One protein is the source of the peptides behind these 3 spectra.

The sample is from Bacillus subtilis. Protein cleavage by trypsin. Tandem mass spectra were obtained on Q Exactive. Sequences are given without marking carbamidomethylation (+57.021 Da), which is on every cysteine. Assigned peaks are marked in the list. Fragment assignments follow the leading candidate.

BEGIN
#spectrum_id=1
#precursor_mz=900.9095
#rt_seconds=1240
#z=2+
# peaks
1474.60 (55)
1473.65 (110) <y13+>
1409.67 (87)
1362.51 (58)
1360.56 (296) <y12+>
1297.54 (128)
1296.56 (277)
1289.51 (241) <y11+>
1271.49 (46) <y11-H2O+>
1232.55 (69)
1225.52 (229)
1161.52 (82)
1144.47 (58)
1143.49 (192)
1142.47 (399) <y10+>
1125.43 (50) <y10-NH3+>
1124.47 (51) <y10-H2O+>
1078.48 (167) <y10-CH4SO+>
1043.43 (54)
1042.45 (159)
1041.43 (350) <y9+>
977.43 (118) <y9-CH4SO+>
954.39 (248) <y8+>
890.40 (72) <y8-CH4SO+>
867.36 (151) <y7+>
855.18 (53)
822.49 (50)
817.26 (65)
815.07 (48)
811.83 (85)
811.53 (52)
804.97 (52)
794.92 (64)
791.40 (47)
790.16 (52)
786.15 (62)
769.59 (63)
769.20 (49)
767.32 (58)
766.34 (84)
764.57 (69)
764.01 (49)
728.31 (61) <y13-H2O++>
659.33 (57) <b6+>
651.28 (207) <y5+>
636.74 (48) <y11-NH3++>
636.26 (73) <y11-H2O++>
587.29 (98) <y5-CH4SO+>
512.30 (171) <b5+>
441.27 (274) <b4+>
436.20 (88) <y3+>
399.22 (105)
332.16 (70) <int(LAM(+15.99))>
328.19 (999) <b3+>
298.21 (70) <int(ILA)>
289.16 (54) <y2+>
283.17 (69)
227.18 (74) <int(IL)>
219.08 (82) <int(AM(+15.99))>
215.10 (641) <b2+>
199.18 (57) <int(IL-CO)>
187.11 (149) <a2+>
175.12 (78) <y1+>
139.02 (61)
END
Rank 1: DVILAM(+15.99)TSSTDSQM(+15.99)NR (high, 99%)

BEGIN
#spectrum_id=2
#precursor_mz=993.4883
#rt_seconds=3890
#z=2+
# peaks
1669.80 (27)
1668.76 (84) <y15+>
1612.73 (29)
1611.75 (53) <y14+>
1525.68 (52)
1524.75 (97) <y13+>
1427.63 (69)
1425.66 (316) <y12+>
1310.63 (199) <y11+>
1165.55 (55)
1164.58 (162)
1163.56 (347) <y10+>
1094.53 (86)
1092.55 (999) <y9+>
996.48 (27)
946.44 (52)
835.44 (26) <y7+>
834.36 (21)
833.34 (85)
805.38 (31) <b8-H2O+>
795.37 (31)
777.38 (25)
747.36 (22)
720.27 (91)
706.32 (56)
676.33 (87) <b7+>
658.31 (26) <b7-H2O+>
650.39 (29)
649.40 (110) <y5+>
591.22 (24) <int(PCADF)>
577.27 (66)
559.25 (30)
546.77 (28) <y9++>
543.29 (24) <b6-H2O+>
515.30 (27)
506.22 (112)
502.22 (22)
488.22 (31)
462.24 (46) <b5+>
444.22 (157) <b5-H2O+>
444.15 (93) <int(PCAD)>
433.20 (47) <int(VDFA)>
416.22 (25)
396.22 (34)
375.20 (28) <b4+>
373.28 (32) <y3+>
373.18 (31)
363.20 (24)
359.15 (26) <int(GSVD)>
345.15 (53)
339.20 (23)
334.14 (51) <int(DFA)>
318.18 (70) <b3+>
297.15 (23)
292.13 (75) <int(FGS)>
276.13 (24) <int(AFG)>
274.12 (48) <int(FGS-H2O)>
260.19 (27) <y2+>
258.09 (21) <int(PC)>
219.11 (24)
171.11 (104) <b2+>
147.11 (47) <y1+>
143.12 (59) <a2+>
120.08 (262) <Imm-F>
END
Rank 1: VAFGSVDFAPCADFELLK (high, 99%)

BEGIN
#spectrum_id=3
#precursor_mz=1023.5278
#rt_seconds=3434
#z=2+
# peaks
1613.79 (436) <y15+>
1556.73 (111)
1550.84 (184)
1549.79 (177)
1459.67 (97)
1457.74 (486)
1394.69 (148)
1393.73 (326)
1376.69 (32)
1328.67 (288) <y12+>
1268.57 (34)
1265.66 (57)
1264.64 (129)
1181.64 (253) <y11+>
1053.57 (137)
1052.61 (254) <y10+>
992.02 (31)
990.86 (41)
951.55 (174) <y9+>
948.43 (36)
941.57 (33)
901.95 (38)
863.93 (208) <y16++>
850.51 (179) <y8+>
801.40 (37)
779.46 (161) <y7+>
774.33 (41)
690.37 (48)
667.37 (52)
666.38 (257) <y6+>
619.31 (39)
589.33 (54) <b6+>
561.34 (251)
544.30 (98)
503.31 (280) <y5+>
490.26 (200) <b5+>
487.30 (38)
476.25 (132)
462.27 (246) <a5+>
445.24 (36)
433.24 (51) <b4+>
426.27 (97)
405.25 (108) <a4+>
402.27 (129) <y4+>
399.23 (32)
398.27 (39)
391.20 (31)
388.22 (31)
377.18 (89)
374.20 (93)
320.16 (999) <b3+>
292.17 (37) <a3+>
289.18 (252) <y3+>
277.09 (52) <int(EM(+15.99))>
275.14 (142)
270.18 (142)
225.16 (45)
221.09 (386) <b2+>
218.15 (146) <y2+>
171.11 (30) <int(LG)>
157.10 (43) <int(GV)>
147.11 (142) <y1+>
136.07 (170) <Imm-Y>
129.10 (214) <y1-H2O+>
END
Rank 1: YGVLGVEM(+15.99)ETTALYTLAAK (high, 99%)

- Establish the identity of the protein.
  Purine nucleoside phosphorylase DeoD-type (deoD, O34925).

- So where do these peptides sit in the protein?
  DVILAMTSSTDSQMNR (102-117), VAFGSVDFAPCADFELLK (118-135), YGVLGVEMETTALYTLAAK (172-190).

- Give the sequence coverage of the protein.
  53 out of 233 residues (23%).